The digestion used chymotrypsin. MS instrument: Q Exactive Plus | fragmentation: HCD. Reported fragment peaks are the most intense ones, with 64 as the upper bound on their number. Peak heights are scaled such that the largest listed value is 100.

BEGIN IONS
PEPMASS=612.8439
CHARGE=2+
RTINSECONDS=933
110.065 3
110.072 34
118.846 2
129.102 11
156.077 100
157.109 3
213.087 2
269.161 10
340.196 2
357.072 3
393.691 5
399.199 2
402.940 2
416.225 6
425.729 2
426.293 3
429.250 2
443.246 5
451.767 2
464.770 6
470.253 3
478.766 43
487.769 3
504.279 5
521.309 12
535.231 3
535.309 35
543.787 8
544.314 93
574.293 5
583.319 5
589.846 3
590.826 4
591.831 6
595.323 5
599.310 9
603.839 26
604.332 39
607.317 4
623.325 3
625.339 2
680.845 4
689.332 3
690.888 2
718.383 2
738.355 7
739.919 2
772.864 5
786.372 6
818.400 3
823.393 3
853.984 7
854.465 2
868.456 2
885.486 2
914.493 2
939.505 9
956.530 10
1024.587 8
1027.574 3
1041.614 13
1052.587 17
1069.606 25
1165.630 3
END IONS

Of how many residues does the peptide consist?
A total of 11 residues.

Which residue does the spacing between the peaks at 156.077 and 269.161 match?
Gap: 113.084 | Match: leucine or isoleucine (L/I) | Residue mass: 113.084

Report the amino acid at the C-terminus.
Histidine [H].

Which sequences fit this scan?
{"RIRSEATAAIH": "secure"}

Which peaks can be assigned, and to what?
y1 = 156.077 | y2 = 269.161 | y3 = 340.196 | y6 = 583.319 | b3 = 426.293 | b8 = 885.486 | b8++ = 443.246 | b9 = 956.530 | b9++ = 478.766 | b10 = 1069.606 | b10++ = 535.309 | b5-NH3 = 625.339 | b8-NH3 = 868.456 | b9-NH3 = 939.505 | b9-NH3++ = 470.253 | b10-NH3 = 1052.587 | a10 = 1041.614 | prec-H2O++ = 603.839 | prec-NH3++ = 604.332 | H immonium = 110.072

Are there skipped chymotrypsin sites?
None.

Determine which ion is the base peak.
The peak at m/z 156.077 belongs to y1, i.e. the last residue (H), charge 1+.